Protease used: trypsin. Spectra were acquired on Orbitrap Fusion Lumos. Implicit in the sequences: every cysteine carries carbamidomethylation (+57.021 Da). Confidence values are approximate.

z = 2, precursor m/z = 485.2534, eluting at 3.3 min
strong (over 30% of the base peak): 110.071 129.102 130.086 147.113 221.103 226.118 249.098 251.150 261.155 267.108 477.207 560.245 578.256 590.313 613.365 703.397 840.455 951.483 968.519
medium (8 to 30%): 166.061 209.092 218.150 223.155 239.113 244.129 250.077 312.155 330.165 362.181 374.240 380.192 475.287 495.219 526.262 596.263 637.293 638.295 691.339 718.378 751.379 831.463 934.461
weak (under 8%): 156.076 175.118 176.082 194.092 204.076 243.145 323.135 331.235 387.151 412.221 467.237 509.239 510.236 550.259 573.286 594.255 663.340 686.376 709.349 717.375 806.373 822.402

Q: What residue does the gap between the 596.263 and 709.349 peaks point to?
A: That is a gap of 113.086, so it matches leucine or isoleucine (L/I) (residue mass 113.084).

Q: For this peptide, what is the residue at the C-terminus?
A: The residue is lysine (K).

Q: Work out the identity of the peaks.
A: 249.10 (b_2-H2O), 129.10 (y_1-H2O), 267.11 (b_2), 703.40 (y_6), 110.07 (immonium H), 261.16 (y_2), 147.11 (y_1), 840.46 (y_7), 590.31 (y_5), 578.26 (b_5-H2O), 251.15 (internal HL), 130.09 (y_1-NH3), 477.21 (b_4-H2O), 380.19 (b_3), 362.18 (b_3-H2O), 330.17 (internal LDT), 223.16 (internal HL-CO), 475.29 (y_4), 244.13 (y_2-NH3), 596.26 (b_5), 312.16 (internal LDT-H2O), 239.11 (a_2), 374.24 (y_3), 691.34 (b_6-H2O), 495.22 (b_4), 709.35 (b_6), 243.15 (y_2-H2O), 686.38 (y_6-NH3), 412.22 (y_7-NH3^2+), 806.37 (b_7-NH3), 573.29 (y_5-NH3)

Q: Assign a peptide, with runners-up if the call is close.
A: EHLDTLNK
How sure: very strong, 99%

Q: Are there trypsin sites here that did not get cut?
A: There are none.

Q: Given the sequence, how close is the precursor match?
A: Theoretical m/z 485.2536; mass error -0.5 ppm.

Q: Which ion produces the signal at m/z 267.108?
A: That's b_2 at m/z 267.108, in other words the first 2 residues (EH), charge 1+.

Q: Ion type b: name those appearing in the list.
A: b2, b3, b4, b5 and b6.